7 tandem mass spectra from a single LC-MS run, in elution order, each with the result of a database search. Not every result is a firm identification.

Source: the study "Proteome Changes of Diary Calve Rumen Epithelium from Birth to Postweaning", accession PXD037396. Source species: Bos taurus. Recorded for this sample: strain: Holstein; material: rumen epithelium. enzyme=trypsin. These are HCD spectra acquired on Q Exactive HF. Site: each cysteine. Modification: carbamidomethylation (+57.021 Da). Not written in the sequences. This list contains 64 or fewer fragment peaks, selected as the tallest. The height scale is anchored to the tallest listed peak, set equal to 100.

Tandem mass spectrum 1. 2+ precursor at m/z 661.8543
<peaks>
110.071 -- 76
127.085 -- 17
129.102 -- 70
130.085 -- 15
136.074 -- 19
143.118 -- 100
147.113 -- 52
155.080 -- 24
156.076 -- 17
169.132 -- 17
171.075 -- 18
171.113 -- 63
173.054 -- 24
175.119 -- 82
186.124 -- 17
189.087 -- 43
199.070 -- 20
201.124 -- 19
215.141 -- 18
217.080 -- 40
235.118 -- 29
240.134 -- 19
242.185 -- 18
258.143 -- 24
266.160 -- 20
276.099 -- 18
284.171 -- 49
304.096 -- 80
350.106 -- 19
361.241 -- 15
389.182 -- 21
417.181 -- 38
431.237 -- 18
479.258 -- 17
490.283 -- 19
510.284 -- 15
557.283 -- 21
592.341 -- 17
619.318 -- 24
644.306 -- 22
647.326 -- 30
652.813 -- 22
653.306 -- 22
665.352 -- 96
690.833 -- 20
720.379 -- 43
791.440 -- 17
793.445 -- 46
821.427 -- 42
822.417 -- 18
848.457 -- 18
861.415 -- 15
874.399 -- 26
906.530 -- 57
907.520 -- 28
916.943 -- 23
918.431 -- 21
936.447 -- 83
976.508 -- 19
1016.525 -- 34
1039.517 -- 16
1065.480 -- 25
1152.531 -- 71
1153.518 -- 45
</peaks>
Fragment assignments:
110.071  immonium H
129.102  y1-H2O+
130.085  y1-NH3+
147.113  y1+
173.054  b2+
266.160  y2-H2O+
276.099  a3+
284.171  y2+
304.096  b3+
389.182  a4+
417.181  b4+
431.237  y3+
510.284  internal KPHF
665.352  y5+
793.445  y6+
906.530  y7+
Candidates, best first:
1. N[+0.9840]GMILKPHFHK, 95%
Molecular formula: C61H95N17O14S
Explained intensity: 33%
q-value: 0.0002

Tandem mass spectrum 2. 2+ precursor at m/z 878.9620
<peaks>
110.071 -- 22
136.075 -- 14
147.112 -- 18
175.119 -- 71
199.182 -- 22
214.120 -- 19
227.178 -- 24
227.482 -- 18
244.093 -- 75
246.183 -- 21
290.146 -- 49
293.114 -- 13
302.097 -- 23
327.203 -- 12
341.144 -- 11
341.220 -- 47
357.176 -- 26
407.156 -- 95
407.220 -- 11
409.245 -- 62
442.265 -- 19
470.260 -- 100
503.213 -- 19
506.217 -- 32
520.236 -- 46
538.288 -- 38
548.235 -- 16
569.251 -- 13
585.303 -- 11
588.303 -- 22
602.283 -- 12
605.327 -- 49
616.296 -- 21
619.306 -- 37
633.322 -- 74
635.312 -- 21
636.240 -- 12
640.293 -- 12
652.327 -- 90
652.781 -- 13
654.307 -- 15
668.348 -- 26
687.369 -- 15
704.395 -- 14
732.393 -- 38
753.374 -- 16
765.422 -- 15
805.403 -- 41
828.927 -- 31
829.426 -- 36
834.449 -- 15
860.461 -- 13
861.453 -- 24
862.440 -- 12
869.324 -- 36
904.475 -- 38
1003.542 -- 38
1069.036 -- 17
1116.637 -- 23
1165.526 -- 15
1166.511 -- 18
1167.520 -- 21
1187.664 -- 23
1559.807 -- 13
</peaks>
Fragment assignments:
110.071  immonium H
175.119  y1+
341.144  internal PDQ
357.176  internal ENI
569.251  b5+
640.293  b6+
654.307  internal PDQEAL
668.348  y5+
753.374  b7+
805.403  y6+
828.927  y14++
829.426  y14++ isotope
904.475  y7+
1003.542  y8+
1116.637  y9+
1187.664  y10+
Candidates, best first:
1. VPDQEALVVHHENIR as its M+1 isotope, 99%
Molecular formula: C76H122N24O24
Explained intensity: 24%
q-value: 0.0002
Protein: Medium-chain acyl-CoA ligase ACSF2, mitochondrial (ACSF2, Q17QJ1)
Position in protein: 85-99

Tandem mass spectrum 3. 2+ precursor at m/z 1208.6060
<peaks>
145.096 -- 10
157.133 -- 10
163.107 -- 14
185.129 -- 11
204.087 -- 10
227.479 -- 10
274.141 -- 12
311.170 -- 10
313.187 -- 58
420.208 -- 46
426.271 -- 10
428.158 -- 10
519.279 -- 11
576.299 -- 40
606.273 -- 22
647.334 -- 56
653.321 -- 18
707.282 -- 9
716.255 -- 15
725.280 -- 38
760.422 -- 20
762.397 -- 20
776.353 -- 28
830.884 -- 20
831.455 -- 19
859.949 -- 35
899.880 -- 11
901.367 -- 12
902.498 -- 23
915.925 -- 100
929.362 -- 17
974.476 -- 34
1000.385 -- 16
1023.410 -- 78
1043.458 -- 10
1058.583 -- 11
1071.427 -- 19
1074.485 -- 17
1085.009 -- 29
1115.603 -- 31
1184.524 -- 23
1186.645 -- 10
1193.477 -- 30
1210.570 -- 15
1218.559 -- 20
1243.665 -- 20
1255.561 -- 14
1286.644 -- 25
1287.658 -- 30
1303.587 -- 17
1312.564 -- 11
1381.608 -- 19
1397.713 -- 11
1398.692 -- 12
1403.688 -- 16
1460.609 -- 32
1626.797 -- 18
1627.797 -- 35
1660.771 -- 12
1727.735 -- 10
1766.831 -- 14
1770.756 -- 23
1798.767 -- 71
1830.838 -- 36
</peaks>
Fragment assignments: none made
Candidates, best first: no peptide assigned

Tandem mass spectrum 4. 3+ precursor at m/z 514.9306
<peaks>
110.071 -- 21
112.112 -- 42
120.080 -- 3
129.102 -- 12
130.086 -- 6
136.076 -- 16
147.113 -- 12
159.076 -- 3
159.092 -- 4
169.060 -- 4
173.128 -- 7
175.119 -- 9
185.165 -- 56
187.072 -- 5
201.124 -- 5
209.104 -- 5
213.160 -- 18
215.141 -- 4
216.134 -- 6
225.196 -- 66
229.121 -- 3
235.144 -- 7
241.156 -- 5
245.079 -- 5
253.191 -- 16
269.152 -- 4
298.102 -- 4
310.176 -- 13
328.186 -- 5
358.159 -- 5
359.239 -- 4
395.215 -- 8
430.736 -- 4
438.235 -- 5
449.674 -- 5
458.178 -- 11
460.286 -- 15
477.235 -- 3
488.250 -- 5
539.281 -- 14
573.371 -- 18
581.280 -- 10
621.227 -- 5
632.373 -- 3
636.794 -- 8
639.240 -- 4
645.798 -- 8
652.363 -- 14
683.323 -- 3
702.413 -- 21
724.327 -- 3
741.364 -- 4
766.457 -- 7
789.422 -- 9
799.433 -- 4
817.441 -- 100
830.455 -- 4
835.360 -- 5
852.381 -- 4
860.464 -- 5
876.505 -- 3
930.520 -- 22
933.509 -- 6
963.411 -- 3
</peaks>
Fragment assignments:
110.071  immonium H
112.112  a1+
129.102  y1-H2O+
130.086  y1-NH3+
136.076  immonium Y
147.113  y1+
225.196  a2+
253.191  b2+
310.176  y2+
395.215  y6++
430.736  y7++
438.235  y3+
488.250  y8++
539.281  y4+
581.280  y10++
636.794  y11-H2O++
645.798  y11++
652.363  y5+
683.323  b6+
789.422  y6+
860.464  y7+
Candidates, best first:
1. [+26.0157]-LLEGEDAHLTQYK, 85%
Explained intensity: 41%
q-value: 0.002

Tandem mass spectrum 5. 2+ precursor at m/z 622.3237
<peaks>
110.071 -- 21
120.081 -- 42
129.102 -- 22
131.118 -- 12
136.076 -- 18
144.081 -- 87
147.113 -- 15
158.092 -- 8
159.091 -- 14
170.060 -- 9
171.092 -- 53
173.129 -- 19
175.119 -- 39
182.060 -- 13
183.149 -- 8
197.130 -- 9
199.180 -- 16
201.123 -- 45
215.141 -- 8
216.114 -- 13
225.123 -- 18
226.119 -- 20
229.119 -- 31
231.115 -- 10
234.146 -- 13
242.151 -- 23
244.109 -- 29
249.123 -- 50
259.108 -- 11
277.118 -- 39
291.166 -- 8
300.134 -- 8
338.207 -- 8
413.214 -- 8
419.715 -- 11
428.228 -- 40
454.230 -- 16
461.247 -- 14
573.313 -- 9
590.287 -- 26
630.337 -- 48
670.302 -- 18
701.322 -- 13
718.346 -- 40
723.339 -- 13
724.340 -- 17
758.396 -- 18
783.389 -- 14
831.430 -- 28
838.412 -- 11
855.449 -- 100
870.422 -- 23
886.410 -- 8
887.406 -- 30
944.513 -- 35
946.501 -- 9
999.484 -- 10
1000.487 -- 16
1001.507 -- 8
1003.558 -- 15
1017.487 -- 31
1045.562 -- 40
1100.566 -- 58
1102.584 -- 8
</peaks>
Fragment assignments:
158.092  y1-NH3+
159.091  immonium W
175.119  y1+
300.134  b2+
413.214  b3+
461.247  y4+
590.287  y5+
701.322  y6-NH3+
718.346  y6+
831.430  y7+
944.513  y8+
Candidates, best first:
1. [+26.0157]-WSLLQEQGTR, 85%
Explained intensity: 16%
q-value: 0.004
Protein: Keratin, type II cytoskeletal 75 (KRT75, Q08D91)
Position in protein: 177-186

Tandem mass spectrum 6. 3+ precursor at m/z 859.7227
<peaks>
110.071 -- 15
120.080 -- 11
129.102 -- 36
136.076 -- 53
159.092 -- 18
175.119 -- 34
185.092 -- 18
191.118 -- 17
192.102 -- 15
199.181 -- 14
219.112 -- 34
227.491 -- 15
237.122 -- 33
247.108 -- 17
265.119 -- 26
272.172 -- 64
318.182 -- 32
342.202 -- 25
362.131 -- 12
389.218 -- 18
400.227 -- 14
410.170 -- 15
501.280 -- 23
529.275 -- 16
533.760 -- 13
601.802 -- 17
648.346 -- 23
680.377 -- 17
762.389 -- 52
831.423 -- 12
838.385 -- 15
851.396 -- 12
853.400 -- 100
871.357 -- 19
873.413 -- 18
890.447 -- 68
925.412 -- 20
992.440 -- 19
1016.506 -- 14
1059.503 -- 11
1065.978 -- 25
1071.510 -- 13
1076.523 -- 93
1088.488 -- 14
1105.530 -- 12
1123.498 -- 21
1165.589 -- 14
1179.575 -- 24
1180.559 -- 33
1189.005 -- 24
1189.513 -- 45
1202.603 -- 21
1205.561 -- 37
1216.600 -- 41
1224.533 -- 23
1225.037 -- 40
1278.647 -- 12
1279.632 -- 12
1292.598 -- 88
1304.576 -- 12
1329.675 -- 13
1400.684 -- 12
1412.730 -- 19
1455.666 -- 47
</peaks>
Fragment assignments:
110.071  immonium H
120.080  immonium F
136.076  immonium Y
175.119  y1+
410.170  internal FDF
680.377  y6+
853.400  y14++
871.357  b7+
992.440  y16++
1065.978  y17++
1071.510  y9+
1123.498  y18++
1189.005  y19++
1189.513  y19++ isotope
1224.533  y20++
1225.037  y20++ isotope
Candidates, best first:
1. KAMDFYDPERHDEFDFISGTR as its M+1 isotope, 90%
Molecular formula: C114H162N30O37S
Explained intensity: 28%
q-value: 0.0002
Protein: 3'-phosphoadenosine 5'-phosphosulfate synthase 2 (PAPSS2, A0AAA9SQ55)
Position in protein: 566-586

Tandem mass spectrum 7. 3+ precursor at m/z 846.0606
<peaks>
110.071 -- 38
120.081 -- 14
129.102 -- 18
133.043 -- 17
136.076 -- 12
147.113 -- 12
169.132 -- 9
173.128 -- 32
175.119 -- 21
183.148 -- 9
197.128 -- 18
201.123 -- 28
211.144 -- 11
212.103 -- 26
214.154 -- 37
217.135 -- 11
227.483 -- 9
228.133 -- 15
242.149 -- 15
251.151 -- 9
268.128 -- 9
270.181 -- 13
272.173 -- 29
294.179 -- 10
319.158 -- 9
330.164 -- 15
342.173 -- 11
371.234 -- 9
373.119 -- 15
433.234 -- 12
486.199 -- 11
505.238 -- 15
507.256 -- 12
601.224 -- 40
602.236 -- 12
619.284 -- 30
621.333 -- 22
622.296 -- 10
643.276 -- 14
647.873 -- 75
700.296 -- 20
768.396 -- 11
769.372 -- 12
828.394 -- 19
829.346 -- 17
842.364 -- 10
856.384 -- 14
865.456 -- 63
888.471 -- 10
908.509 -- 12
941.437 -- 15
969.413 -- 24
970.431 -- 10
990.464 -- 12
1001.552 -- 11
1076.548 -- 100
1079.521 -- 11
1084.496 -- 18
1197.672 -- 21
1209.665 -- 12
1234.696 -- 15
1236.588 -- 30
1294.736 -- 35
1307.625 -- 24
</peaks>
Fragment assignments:
120.081  immonium F
133.043  immonium C(cam)
136.076  immonium Y
175.119  y1+
214.154  a2+
242.149  b2+
272.173  y2+
371.234  y3+
373.119  internal PCD
433.234  y7++
486.199  internal IPCD
601.224  internal PCDLD
621.333  y5+
700.296  internal PCDLDV
768.396  y6+
842.364  b7+
865.456  y7+
941.437  b8+
1076.548  y9+
1236.588  y10+
1307.625  y11+
Candidates, best first:
1. QIPCDLDVEGTACPNPFSYVPR as its M+1 isotope, 99%
Molecular formula: C110H167N29O36S2
Explained intensity: 42%
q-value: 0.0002
Protein: UDP-glucuronosyltransferase (UGT1A6, F6RHS8)
Position in protein: 174-195